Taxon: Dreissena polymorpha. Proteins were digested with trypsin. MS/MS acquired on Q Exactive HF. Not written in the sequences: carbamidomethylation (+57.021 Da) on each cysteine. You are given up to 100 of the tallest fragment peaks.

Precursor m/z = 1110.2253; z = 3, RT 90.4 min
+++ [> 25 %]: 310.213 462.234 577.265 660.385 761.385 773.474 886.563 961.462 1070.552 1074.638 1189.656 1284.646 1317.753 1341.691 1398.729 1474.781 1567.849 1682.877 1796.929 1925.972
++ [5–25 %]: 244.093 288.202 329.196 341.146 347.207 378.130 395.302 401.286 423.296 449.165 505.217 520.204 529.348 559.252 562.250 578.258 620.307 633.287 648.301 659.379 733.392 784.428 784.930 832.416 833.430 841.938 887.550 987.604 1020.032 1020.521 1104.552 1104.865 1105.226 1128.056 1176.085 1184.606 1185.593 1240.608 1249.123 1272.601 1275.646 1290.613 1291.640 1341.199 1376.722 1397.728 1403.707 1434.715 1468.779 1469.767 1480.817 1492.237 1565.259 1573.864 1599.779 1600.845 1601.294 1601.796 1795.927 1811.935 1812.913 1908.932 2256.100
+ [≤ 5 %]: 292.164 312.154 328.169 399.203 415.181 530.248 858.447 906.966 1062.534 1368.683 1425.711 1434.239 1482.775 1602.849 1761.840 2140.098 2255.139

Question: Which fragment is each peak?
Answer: y2 (288.202) | y3 (401.286) | y4 (529.348) | y5 (660.385) | y6 (773.474) | y7 (886.563) | y8 (987.604) | y9 (1074.638) | y10 (1189.656) | y11 (1317.753) | y11²⁺ (659.379) | y12 (1480.817) | y13 (1567.849) | y13²⁺ (784.428) | y14 (1682.877) | y14²⁺ (841.938) | y15 (1811.935) | y16 (1925.972) | y17²⁺ (1020.032) | y18 (2140.098) | y18²⁺ (1070.552) | y19 (2255.139) | y19²⁺ (1128.056) | y20²⁺ (1184.606) | y21²⁺ (1249.123) | y22²⁺ (1284.646) | y23²⁺ (1341.199) | y24²⁺ (1376.722) | y25²⁺ (1434.239) | y27²⁺ (1565.259) | b3 (347.207) | b4 (462.234) | b5 (577.265) | b6 (648.301) | b7 (761.385) | b8 (832.416) | b9 (961.462) | b12 (1290.613) | b13 (1403.707) | b16 (1761.840) | y14-NH3²⁺ (833.430) | y16-NH3 (1908.932) | y20-NH3²⁺ (1176.085) | y21-NH3²⁺ (1240.608) | y22-H2O²⁺ (1275.646) | y25-NH3²⁺ (1425.711) | b3-H2O (329.196) | b5-H2O (559.252) | b12-H2O (1272.601) | a6 (620.307) | a7 (733.392) | precursor-NH3³⁺ (1104.552) | internal-NE (244.093) | internal-YK (292.164) | internal-FDD (378.130) | internal-DDAI (415.181) | internal-AFDD (449.165) | y13²⁺ isotope (784.930) | y23²⁺ isotope (1341.691)

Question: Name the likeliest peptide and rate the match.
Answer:
- KAFDDAIAELDTLNEDSYKDSTLIMQLLR [high]
Probable co-eluting peptide: IPVLPVMAPNSQLLLYYMR, charge 2, m/z 1109.61; its peaks: b3 (310.213) | b4 (423.296) | y11 (1397.728) | y15 (1795.927)